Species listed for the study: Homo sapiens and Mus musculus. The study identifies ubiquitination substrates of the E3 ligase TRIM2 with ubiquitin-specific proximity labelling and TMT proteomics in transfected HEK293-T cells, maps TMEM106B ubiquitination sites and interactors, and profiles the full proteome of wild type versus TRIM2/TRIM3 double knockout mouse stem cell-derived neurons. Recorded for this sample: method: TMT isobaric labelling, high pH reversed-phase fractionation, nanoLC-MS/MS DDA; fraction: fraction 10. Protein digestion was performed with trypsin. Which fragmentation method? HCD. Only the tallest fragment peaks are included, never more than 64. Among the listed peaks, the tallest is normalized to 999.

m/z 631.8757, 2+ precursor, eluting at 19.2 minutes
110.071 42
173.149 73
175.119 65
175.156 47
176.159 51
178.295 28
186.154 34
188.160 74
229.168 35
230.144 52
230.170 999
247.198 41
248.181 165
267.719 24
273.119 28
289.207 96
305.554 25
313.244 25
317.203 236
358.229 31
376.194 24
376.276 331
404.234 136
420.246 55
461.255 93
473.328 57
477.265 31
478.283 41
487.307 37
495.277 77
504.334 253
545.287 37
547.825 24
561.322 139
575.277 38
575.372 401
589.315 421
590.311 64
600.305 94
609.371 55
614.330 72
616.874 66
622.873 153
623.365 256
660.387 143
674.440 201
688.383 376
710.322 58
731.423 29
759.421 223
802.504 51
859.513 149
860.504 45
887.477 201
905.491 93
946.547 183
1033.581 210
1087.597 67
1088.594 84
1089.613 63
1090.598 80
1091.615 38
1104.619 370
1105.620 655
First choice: (tmt)-SSGQVAQK(tmt) (almost certain, 99%)
Modified residues: a TMT 6/10/11-plex tag on the N-terminus and a TMT 6/10/11-plex tag on K8
Molecular formula: C48[13C]8H97N13[15N]2O17
Theoretical neutral mass: 1261.7396 Da
Precursor error: -2.2 ppm
Order not shown by the fragments: none
Annotation: 230.170 intact tag, 273.119 internal-SGQ, 289.207 a1, 317.203 b1, 376.276 y1, 404.234 b2, 461.255 b3, 487.307 y2-17, 504.334 y2, 561.322 a4, 575.372 y3, 589.315 b4, 622.873 parent-18^2, 623.365 parent-17^2, 660.387 a5, 674.440 y4, 688.383 b5, 731.423 a6, 759.421 b6, 802.504 y5, 859.513 y6, 887.477 b7, 946.547 y7